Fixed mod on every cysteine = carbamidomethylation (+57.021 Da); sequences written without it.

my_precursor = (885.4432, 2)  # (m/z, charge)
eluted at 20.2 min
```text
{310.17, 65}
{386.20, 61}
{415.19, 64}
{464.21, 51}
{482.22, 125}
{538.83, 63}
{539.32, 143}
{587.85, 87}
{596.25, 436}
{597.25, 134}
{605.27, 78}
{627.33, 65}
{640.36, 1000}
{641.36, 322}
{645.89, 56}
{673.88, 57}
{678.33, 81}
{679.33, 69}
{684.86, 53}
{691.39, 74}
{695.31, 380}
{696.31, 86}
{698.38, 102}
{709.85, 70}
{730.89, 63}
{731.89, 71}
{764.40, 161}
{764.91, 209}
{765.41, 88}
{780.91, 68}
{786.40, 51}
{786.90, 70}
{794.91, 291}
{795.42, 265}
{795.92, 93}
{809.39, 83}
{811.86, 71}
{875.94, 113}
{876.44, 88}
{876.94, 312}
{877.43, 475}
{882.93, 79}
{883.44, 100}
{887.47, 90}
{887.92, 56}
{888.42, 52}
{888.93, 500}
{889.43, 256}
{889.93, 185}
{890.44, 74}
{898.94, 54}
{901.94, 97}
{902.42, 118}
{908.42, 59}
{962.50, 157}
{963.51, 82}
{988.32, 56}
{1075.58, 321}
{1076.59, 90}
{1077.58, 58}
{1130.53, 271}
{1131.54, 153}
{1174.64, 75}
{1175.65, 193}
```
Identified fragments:
y2 +QY: 310.17
y4 +GD: 482.22
y5 +N: 596.25
y6 +V: 695.31
y10: 1130.53
y14^2: 764.40
b6: 539.32
b7 +T: 640.36
b10 +PPQ: 962.50
b11 +I: 1075.58
b12 +V: 1174.64
b12^2: 587.85
b16^2: 794.91
y4-H2O: 464.21
y6-NH3: 678.33
prec-H2O^2: 876.44
prec-NH3^2: 877.43
y5 M+1: 597.25
b7 M+1: 641.36
y6 M+1: 696.31
b10 M+1: 963.51
b11 M+1: 1076.59
y10 M+1: 1131.54
Top candidate: AGNPKATPPQIVNGDQY (prob. 99%)
Mods: none | Chemical formula: C77H120N22O26 | Share of listed intensity explained: 54% | Measured neutral mass: 1768.872 Da

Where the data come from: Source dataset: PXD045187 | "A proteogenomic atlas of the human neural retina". The sample originates from Homo sapiens. Sample details: material: neural retina; clinical group: healthy (no visual impairment). Digestion enzyme: chymotrypsin. Which instrument? timsTOF Pro 2. MS2 resolution: low (0.5 m/z tolerance).